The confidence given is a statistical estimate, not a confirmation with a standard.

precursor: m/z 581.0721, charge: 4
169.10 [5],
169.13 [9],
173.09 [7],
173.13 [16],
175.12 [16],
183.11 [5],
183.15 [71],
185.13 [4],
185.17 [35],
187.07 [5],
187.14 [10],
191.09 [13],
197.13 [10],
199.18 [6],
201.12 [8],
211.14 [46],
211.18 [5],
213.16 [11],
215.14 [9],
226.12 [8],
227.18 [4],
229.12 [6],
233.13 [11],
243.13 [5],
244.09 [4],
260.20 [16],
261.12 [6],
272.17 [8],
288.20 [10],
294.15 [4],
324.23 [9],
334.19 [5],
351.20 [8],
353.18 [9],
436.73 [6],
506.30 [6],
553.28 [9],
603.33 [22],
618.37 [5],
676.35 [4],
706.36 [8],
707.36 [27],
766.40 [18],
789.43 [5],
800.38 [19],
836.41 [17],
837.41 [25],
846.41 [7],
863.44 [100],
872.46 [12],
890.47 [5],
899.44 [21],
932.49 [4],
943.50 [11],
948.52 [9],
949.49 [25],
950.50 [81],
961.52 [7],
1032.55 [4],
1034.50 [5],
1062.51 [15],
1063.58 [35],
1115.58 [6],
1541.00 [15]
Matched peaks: [(175.12, "y1 +R"), (288.20, "y2 +L"), (603.33, "y4 +WE"), (766.40, "y5 +Y"), (863.44, "y6 +P"), (213.16, "b2 +LV"), (846.41, "y6-17"), (185.17, "a2"), (334.19, "int(PVH)")]
Likeliest peptide: LVPVHVQDLTAATIPYWELR
Probability correct: 0.90
Could also be: none close
Mods: none | Chemical formula: C109H169N27O29 | Calculated mass: 2320.2580 Da | Explained intensity: 24% | Bond coverage: 6 of 19 | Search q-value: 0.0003 | Source protein: Geranyl diphosphate 2-C-methyltransferase (SRIMR7_02530, A0ABY3YTA6) | Location: 238-257 | Taxon: Streptomyces rimosus

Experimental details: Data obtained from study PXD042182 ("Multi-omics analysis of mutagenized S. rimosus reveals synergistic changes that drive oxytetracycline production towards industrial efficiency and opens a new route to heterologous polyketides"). This sample is of Streptomyces rimosus subsp. rimosus origin. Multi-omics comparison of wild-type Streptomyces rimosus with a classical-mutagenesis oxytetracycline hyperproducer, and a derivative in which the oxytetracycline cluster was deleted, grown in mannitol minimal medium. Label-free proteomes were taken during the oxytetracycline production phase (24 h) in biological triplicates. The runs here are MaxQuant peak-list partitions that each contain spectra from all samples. The sample: material: cells. Digestion was done with trypsin. Acquisition was done on Q Exactive HF. Fragments with a clear isotope pattern were recalculated as singly charged ions.